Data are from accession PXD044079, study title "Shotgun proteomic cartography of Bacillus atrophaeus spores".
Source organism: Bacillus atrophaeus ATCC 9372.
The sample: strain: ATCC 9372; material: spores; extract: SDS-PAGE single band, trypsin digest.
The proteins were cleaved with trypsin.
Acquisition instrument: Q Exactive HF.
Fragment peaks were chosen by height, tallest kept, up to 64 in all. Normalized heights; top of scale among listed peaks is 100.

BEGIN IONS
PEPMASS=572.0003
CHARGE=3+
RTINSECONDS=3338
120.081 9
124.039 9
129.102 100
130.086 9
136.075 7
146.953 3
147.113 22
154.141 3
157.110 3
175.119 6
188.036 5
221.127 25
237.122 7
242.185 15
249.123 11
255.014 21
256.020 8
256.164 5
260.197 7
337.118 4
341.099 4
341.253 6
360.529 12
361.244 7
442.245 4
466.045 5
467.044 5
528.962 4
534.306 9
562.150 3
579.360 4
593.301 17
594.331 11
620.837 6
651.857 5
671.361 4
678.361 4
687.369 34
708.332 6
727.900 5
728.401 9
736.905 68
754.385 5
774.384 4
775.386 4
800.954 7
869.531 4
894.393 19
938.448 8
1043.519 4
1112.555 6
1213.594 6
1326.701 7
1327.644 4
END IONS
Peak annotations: {"y1 +K": 147.113, "y2 +I": 260.197, "y3 +T": 361.244, "y12^2": 651.857, "y13^2 +A": 687.369, "y14^2 +V": 736.905, "y15^2 +K": 800.954, "y15^3": 534.306, "b2 +LK": 242.185, "b3 +V": 341.253, "b7": 728.401, "b12^2": 620.837, "b14^2 +LT": 727.900, "y1-18": 129.102, "y1-17": 130.086, "y13-18^2": 678.361}
Sequence: LKVADNSGAREVLTIK
Assignment confidence: 99%
Modified residues: none; Monoisotopic mass: 1712.9785 Da; Bonds covered: 9 of 15; Protein: Large ribosomal subunit protein uL14 (rplN, A0ABM5M3N6); Measured neutral mass: 1712.979 Da; Order not shown by the fragments: D5-S7, G8-V12